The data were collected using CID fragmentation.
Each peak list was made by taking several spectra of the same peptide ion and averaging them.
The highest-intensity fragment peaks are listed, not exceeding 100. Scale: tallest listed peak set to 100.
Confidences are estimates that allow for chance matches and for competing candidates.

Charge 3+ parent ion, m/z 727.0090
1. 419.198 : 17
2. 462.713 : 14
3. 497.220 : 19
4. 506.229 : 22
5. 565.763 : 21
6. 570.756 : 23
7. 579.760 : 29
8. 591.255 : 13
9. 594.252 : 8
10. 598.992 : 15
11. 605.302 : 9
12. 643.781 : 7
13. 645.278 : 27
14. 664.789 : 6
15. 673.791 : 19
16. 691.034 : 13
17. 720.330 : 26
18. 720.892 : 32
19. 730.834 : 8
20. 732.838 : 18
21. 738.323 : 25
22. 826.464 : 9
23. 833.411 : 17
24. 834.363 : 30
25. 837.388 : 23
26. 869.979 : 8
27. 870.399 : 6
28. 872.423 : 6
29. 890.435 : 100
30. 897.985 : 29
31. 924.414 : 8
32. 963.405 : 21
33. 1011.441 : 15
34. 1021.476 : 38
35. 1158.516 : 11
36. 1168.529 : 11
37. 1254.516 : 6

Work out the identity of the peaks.
m/z 419.198: b(8)^2+
m/z 462.713: b(9)^2+
m/z 497.220: b(10)-H2O^2+
m/z 506.229: b(10)^2+
m/z 570.756: b(11)-H2O^2+
m/z 579.760: b(11)^2+
m/z 591.255: b(6)
m/z 605.302: y(5)
m/z 645.278: b(12)^2+
m/z 664.789: b(13)-H2O^2+
m/z 673.791: b(13)^2+
m/z 720.330: y(6)
m/z 738.323: b(7)
m/z 833.411: y(7)
m/z 837.388: b(8)
m/z 872.423: y(8)-H2O
m/z 890.435: y(8)
m/z 924.414: b(9)
m/z 1011.441: b(10)
m/z 1021.476: y(9)
m/z 1158.516: b(11)
m/z 1168.529: y(10)

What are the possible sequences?
GTHSHAFVSSFMGLDEITDK (prob. 99%)

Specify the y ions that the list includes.
y5, y6, y7, y8, y9 and y10.

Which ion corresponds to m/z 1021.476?
m/z 1021.476 is y(9): the last 9 residues (MGLDEITDK), charge 1+.

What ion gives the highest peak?
mz=890.435; ion=y(8); description=the last 8 residues (GLDEITDK), charge 1+